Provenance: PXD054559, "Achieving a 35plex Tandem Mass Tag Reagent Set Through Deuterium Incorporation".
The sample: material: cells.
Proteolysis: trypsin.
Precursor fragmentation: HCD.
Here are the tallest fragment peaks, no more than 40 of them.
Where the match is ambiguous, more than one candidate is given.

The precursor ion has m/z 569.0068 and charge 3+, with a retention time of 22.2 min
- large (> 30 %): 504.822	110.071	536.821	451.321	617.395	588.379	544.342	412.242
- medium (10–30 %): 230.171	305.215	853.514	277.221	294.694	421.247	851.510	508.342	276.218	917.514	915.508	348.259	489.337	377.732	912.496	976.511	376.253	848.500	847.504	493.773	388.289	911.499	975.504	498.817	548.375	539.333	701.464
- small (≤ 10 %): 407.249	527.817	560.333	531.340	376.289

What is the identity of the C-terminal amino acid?
K (lysine).

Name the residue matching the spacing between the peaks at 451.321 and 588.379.
That is a gap of 137.058, so it matches histidine (H) (residue mass 137.059).

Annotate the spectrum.
451.321: y1 +K[TMTpro] | 588.379: y2 +H | 294.694: y2^2+ | 701.464: y3 +L | 376.253: b1 +[TMTpro]-A | 489.337: b2 +L | 617.395: b3 +Q | 377.732: b4^2+ +H | 421.247: b5^2+ +S | 847.504: y4-NH3 | 412.242: b5-H2O^2+ | 493.773: b6-H2O^2+ | 348.259: a1 | 110.071: imm H | 305.215: cleaved tag | 848.500: y4-NH3 13C

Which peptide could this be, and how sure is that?
[TMTpro]-ALQHSYLHK[TMTpro] - high, 99%

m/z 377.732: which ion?
The peak at m/z 377.732 is b4^2+: the first 4 residues (ALQH), charge 2+.

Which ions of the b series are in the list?
b1, b2, b3, b4 and b5.